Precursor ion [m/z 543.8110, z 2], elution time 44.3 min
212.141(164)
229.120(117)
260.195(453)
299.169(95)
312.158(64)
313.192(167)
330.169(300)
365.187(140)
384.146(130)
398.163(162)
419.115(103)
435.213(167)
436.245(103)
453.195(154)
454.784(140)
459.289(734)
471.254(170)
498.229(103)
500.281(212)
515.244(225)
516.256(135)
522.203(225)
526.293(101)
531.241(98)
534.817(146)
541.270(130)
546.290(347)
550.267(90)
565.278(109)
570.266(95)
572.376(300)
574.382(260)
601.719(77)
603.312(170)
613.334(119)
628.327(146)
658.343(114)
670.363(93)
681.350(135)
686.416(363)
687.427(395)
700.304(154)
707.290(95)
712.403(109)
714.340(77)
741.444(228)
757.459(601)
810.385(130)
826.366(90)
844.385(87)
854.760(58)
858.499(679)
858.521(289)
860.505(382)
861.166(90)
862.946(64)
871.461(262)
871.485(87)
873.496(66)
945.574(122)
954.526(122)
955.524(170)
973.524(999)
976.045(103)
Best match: IDTANLAQIK, high, 99%
Modifications: none
Matched intensity: 44%
Protein: Probable transaldolase (tal, A0A1J7BLS5)
Position in protein: 5-14
Protein's organism: Flavobacterium johnsoniae
Termini: one end was not made by the enzyme
Peak identities: 229.120: b2, 260.195: y2, 299.169: int. ANL, 312.158: b3-H2O, 330.169: b3, 459.289: y4, 515.244: b5, 572.376: y5, 628.327: b6, 681.350: b7-H2O, 686.416: y6, 757.459: y7, 810.385: b8-NH3, 858.499: y8, 955.524: y9-H2O, 973.524: y9

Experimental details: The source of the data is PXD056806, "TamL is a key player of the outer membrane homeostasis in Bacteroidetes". The sample originates from Flavobacterium johnsoniae. The sample: medium: CYE medium. Proteolysis: trypsin. Instrument for these spectra: timsTOF Pro.